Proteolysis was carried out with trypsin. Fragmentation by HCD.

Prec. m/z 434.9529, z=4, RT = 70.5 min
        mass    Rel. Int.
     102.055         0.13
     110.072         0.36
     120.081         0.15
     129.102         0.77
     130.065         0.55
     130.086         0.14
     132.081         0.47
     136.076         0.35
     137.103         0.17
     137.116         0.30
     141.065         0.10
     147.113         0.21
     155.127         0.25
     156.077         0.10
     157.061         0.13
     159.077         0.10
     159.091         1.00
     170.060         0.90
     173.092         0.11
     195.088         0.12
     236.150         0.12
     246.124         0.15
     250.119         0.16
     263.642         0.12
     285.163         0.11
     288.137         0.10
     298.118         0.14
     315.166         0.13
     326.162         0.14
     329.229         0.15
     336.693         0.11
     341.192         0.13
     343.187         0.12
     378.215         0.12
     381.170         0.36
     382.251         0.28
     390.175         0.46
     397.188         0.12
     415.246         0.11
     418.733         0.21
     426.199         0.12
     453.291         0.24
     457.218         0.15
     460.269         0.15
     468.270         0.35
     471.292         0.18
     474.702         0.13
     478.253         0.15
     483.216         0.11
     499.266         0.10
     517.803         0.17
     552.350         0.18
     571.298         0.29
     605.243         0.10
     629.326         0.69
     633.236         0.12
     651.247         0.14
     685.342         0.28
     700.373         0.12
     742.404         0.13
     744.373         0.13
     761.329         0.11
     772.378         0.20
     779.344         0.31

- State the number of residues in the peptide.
  It contains 14 residues.

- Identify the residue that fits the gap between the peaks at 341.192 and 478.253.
  A difference of 137.061 is observed; it matches histidine (H), residue mass 137.059.

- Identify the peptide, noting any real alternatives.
  - WRVENSWGEDHGHK [99%]

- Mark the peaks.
  147.113 y1
341.192 y3
478.253 y4
779.344 y7
390.175 y7^2+
483.216 y8^2+
343.187 b2
571.298 b4
685.342 b5
772.378 b6
129.102 y1-18
130.086 y1-17
288.137 y5-18^2+
761.329 y7-18
381.170 y7-18^2+
474.702 y8-17^2+
326.162 b2-17
744.373 a6
499.266 RVEN internal
102.055 immonium E
110.072 immonium H
159.091 immonium W

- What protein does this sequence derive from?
  Bleomycin hydrolase (BLMH, Q13867), residues 392 to 405.